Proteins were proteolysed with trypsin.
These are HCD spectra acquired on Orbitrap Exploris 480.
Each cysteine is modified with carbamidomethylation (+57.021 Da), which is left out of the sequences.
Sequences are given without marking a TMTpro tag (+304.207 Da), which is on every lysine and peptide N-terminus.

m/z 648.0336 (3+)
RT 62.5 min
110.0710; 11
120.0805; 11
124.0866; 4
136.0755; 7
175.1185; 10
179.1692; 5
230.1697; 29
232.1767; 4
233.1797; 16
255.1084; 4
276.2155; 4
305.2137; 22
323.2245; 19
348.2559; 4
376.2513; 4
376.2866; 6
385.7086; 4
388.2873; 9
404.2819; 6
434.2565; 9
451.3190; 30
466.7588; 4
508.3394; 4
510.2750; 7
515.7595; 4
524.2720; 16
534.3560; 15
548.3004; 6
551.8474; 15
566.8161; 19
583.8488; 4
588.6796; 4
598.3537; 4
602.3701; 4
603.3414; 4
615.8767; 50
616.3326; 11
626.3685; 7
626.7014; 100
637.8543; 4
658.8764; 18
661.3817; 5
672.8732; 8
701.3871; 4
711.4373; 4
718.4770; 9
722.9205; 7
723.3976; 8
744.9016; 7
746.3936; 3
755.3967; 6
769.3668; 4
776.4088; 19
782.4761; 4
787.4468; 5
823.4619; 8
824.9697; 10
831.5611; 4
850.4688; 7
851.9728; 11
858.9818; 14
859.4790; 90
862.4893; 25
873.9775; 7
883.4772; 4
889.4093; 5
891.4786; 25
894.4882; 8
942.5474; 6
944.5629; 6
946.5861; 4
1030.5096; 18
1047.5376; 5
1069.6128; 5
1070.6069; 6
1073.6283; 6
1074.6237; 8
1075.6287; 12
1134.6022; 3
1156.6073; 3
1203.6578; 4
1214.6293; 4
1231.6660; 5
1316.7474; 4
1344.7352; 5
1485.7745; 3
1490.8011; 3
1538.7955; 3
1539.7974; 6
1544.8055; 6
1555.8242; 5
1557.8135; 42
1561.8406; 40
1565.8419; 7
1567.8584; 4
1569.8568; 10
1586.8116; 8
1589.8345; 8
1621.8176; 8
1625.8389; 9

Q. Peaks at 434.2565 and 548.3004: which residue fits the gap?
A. For a gap of 114.0439, the match is asparagine (N), with residue mass 114.0429.

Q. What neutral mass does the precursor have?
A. Using (m/z − 1.00728) × 3, the mass is 1941.079 Da.

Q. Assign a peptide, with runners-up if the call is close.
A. ENLDRDIALM[+15.9949]K
Probability correct: 0.99
Other possibilities: none

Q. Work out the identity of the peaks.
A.
451.3190 → y1
598.3537 → y2
711.4373 → y3
782.4761 → y4
583.8488 → y7++
434.2565 → b1
548.3004 → b2
661.3817 → b3
776.4088 → b4
466.7588 → b5++
1047.5376 → b6
524.2720 → b6++
1231.6660 → b8
616.3326 → b8++
1344.7352 → b9
672.8732 → b9++
746.3936 → b10++
534.3560 → y2-CH4SO
718.4770 → y4-CH4SO
831.5611 → y5-CH4SO
946.5861 → y6-CH4SO
551.8474 → y7-CH4SO++
1030.5096 → b6-NH3
515.7595 → b6-NH3++
1214.6293 → b8-NH3
1203.6578 → a8
1316.7474 → a9
626.7014 → parent-CH4SO+++
305.2137 → intact tag

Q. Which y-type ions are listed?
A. y1, y2, y3, y4 and y7.

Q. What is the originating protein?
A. Prothrombin (F2, P00734), residues 457 to 467.